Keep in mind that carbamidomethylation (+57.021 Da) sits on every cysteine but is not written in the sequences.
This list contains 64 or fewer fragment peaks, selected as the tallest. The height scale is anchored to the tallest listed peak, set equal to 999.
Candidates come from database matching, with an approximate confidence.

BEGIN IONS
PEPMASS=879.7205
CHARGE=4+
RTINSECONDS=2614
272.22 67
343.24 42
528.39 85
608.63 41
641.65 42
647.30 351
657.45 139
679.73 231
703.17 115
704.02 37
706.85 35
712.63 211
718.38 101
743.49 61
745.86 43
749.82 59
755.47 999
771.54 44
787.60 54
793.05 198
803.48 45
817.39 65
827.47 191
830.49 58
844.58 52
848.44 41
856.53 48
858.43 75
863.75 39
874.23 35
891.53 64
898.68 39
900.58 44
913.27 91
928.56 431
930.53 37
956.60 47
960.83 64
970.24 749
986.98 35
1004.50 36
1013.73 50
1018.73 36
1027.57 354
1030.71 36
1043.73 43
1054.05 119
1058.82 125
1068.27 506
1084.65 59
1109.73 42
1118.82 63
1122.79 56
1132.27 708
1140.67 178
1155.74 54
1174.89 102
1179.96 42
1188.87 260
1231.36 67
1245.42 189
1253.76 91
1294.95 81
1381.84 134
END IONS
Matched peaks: [(272.22, "y2"), (343.24, "y3"), (528.39, "y5"), (647.30, "b16^3+"), (657.45, "y6"), (679.73, "b17^3+"), (712.63, "b18^3+"), (755.47, "b19^3+"), (793.05, "b20^3+"), (817.39, "b7"), (827.47, "y8"), (848.44, "b14^2+"), (913.27, "b15^2+"), (928.56, "y9"), (930.53, "b8"), (970.24, "b16^2+"), (1018.73, "b17^2+"), (1027.57, "y10"), (1043.73, "b9"), (1058.82, "b28^3+"), (1068.27, "b18^2+"), (1132.27, "b19^2+"), (1140.67, "y11"), (1188.87, "b20^2+"), (1245.42, "b21^2+"), (1253.76, "y12"), (1294.95, "b22^2+"), (1381.84, "y13")]
Candidate sequences:
1. IVRDAFDIIHERTEENPVQILVTAVENAAPR: confident
Modifications: none; Molecular formula: C154H251N45O49; Matched intensity: 77%; Backbone bonds with an ion: 17 of 30; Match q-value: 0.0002

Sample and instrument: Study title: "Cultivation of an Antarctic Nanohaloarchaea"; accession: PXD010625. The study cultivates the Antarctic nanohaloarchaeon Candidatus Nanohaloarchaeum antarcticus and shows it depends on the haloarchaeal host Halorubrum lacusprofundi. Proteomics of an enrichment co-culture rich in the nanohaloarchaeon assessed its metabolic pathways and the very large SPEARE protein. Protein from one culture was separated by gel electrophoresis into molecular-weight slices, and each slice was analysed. The sample: run type: fraction series; organism: Candidatus Nanohaloarchaeum antarcticus with Halorubrum lacusprofundi (enrichment co-culture); material: cells (whole cell protein extract); extract: SDS-PAGE gel slice, in-gel trypsin digest; fraction: gel slice below 52 kDa. Cleavage enzyme: trypsin. The data come from Orbitrap Fusion Lumos. The fragment scans are low resolution (about ±0.5 m/z).